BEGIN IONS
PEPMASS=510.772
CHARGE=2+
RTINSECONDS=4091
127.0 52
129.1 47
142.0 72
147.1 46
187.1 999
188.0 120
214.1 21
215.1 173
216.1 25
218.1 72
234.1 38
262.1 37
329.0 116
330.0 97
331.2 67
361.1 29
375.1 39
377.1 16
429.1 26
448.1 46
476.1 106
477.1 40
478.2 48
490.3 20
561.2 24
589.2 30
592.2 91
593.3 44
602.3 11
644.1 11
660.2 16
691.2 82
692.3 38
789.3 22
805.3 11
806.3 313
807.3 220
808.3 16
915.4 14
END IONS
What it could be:
  DVDVNFLAK - 99%
Elemental formula: C46H73N11O15; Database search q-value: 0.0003
Marked peaks:
187.1: a2
806.3: y7
215.1: b2
330.0: b3
592.2: y5
691.2: y6
218.1: y2
331.2: y3
478.2: y4
129.1: y1-H2O
147.1: y1
593.3: y5 M+1
692.3: y6 M+1
429.1: b4
789.3: y7-NH3

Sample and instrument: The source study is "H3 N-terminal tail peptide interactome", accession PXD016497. Sample organism: Xenopus laevis. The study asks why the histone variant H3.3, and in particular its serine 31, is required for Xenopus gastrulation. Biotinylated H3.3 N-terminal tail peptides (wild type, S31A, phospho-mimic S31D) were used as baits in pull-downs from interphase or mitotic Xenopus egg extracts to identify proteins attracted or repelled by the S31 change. Experimental condition: material: egg extract; extract: biotinylated H3.3 N-terminal tail peptide pull-down, streptavidin beads. Proteolysis: trypsin. Peptides were fragmented with HCD and the spectra were recorded on Orbitrap Fusion. Fragment masses are of low resolution, good to about 0.5 m/z.